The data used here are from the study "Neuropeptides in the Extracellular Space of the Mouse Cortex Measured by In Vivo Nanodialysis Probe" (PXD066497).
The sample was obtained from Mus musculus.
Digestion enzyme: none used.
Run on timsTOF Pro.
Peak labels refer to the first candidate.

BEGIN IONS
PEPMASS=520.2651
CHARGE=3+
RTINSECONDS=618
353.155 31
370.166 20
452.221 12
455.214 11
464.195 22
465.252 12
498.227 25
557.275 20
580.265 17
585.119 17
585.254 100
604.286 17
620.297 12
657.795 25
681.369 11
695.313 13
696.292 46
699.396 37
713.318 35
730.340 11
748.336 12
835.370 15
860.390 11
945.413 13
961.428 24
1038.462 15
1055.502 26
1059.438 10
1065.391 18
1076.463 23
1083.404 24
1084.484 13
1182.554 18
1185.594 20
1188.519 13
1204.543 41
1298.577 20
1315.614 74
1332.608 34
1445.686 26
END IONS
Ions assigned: 370.166 -> y_3 | 498.227 -> y_5 | 585.254 -> y_6 | 713.318 -> y_7 | 860.390 -> y_8 | 961.428 -> y_9 | 1076.463 -> y_10 | 1204.543 -> y_11 | 1332.608 -> y_12 | 1445.686 -> y_13 | 699.396 -> b_6 | 695.313 -> y_7-H2O | 696.292 -> y_7-NH3 | 1059.438 -> y_10-NH3 | 657.795 -> y_12-H2O++ | 353.155 -> int. SGAH
Candidates, best first:
  LLQKDTFQSGAHVD (prob. 0.99)
Modified residues: none; Elemental formula: C68H107N19O23; Monoisotopic mass: 1557.7787 Da; Error: -3.4 ppm; Intensity explained: 53%; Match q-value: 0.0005; Organism: Mus musculus; Stretches of unproven order: G10-A11, H12-D14